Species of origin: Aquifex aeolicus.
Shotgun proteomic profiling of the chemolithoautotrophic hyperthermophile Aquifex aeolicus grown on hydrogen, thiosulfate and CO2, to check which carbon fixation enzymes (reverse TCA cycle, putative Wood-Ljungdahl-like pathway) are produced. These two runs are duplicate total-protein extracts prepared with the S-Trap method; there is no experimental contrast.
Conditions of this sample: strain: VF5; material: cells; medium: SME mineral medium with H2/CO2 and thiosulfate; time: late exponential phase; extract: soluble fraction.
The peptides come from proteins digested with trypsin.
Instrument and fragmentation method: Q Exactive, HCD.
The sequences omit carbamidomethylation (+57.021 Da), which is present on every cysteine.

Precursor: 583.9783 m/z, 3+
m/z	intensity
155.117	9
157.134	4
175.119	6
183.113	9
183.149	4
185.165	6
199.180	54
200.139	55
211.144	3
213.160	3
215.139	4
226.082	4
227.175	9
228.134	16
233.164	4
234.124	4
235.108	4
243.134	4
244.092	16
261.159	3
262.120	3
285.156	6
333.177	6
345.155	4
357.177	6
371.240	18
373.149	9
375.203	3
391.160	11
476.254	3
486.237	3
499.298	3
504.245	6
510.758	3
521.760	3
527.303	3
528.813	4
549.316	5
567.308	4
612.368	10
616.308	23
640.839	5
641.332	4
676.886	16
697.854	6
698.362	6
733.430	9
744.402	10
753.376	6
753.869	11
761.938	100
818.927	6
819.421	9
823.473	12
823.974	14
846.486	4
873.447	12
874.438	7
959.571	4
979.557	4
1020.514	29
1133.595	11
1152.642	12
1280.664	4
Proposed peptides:
#1 LIENFLFEKPWGEK | almost certain, 99%
Matched intensity: 38%; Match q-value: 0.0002; Protein match: Glutamate ammonia ligase adenylyl-transferase (glnE, O67651); Protein's organism: Aquifex aeolicus; Precursor neutral mass: 1748.913 Da
Ions assigned: {"y_3 +GEK": 333.177, "y_5 +PW": 616.308, "y_6 +K": 744.402, "y_7 +E": 873.447, "y_8 +F": 1020.514, "y_8++": 510.758, "y_9 +L": 1133.595, "y_9++": 567.308, "y_10 +F": 1280.664, "y_10++": 640.839, "y_11++ +N": 697.854, "y_13++ +IE": 818.927, "b_2 +LI": 227.175, "y_12-H2O++": 753.376, "y_12-NH3++": 753.869, "a_2": 199.180, "int(IEN)": 357.177, "int(WGE)": 373.149, "int(NFL)": 375.203, "int(ENF)": 391.160, "int(IENF)": 504.245, "y_11++ M+1": 698.362, "y_13++ M+1": 819.421}